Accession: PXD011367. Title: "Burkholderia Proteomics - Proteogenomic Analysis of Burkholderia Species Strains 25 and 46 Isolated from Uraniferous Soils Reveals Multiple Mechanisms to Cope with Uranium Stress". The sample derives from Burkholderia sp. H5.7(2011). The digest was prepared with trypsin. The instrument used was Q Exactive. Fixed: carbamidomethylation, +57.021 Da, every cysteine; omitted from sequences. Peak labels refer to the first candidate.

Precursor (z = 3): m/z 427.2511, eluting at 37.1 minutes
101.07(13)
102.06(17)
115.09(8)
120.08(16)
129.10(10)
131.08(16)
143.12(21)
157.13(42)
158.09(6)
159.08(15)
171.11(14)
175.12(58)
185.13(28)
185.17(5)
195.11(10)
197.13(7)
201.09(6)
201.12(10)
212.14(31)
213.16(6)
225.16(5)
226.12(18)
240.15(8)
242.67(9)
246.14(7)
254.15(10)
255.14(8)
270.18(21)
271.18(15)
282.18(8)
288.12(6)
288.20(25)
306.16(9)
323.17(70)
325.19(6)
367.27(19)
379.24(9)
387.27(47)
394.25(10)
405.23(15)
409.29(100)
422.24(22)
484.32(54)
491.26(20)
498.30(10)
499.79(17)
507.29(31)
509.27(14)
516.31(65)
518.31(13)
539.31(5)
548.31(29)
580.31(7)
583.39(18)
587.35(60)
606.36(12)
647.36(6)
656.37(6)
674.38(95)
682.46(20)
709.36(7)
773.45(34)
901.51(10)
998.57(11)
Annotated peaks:
175.12 → y1
288.20 → y2
387.27 → y3
516.31 → y4
587.35 → y5
674.38 → y6
773.45 → y7
901.51 → y8
998.57 → y9
499.79 → y9 2+
548.31 → y10 2+
185.13 → b2
282.18 → b3
379.24 → b4
507.29 → b5
606.36 → b6
158.09 → y1-NH3
271.18 → y2-NH3
498.30 → y4-H2O
656.37 → y6-H2O
539.31 → y10-H2O 2+
157.13 → a2
131.08 → internal SA-CO
159.08 → internal SA
185.17 → internal VL-CO
195.11 → internal PP
201.09 → internal AE
213.16 → internal VL
226.12 → internal PQ
288.12 → internal SAE
323.17 → internal PPQ
325.19 → internal PQV
422.24 → internal PPQV
509.27 → internal PPQVS
580.31 → internal PPQVSA
101.07 → imm. Q
102.06 → imm. E
Candidates:
- LAPPQVSAEVLR, 0.99
Theoretical neutral mass: 1278.7296 Da
Precursor error: +1.5 ppm
Explained intensity: 64%
Backbone bonds with an ion: 10 of 11
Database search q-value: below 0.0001
Precursor neutral mass: 1278.731 Da
Order not shown by the fragments: L1-A2